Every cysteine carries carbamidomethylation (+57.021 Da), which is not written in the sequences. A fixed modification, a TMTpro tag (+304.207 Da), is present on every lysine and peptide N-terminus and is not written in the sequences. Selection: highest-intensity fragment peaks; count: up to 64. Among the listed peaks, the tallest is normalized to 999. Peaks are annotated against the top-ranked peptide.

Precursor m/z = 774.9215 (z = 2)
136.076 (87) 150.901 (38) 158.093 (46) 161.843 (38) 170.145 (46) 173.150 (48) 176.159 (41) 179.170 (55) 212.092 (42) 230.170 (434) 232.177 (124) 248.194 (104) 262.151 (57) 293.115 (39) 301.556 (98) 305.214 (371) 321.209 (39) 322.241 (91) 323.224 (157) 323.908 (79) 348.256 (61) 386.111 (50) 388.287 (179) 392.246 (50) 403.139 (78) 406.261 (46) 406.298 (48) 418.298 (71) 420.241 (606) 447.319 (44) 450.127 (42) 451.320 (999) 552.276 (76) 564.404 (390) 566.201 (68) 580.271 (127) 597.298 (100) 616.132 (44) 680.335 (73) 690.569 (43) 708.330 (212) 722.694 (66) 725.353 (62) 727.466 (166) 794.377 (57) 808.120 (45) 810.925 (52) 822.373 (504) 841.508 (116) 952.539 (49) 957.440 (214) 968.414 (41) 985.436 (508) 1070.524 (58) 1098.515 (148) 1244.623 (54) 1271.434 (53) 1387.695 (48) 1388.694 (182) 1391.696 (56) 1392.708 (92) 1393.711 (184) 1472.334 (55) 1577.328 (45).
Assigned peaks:
mz,ion
451.32,y1 +K
564.40,y2 +I
727.47,y3 +Y
841.51,y4 +N
420.24,b1 +D
580.27,b2 +C
708.33,b3 +Q
822.37,b4 +N
985.44,b5 +Y
1098.52,b6 +I
952.54,y5-NH3
968.41,b5-NH3
392.25,a1
552.28,a2
680.34,a3
794.38,a4
957.44,a5
1070.52,a6
403.14,internal CQN
566.20,internal CQNY
136.08,Y immonium
305.21,tag ion
Best candidate: DCQNYIK
Match confidence: 99%
Chemical formula: C55[13C]14H111N13[15N]4O20S | Bond coverage: 6 of 6 | From protein: Semaphorin 4B (Sema4b, F1LSV0) | Residues: 248-254 | Organism: Rattus norvegicus | Neutral mass: 1547.828 Da | Order not shown by the fragments: none

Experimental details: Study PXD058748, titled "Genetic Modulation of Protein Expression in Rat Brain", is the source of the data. The sample analysed here came from Rattus norvegicus. Conditions of this sample: material: whole brain. Enzymatic digestion was performed using trypsin. Acquired on Orbitrap Fusion with HCD.